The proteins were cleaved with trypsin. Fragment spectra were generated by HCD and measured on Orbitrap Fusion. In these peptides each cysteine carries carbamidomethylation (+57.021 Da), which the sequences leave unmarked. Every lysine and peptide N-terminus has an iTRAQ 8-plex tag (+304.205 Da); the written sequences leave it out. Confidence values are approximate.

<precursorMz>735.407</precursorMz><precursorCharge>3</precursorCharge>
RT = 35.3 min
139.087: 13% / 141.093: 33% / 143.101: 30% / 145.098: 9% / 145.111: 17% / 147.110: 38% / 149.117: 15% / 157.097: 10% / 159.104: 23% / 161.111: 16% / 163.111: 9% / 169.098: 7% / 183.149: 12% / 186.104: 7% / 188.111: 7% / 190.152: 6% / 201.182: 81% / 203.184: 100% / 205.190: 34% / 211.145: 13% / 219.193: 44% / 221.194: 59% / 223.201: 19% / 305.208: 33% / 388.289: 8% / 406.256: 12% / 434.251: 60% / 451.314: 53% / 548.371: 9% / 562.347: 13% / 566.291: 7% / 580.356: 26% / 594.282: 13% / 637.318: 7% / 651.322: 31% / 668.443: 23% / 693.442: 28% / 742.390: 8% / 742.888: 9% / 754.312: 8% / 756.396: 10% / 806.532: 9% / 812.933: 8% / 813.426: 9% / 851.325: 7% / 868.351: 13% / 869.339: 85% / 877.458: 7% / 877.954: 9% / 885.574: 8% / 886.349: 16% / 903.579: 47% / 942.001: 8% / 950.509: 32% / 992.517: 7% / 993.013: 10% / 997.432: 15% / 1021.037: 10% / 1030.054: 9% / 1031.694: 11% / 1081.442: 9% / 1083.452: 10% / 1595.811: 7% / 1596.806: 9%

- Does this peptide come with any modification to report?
  No, none.

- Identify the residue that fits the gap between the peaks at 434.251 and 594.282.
  Gap: 160.031 | Match: cysteine (C) with carbamidomethylation | Residue mass: 160.031

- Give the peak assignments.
  451.314	y1 +K
580.356	y2 +E
693.442	y3 +L
806.532	y4 +L
903.579	y5 +P
668.443	y6++ +K
434.251	b1 +E
594.282	b2 +C
754.312	b3 +C
869.339	b4 +D
651.322	b5++ +K
756.396	b7++ +PL
812.933	b8++ +L
877.458	b9++ +E
562.347	y2-H2O
885.574	y5-H2O
851.325	b4-H2O
406.256	a1
566.291	a2
877.954	b9++ 13C

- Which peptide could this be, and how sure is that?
  ECCDKPLLEK (confidence 99%)

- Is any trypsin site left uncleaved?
  Missed sites: 0.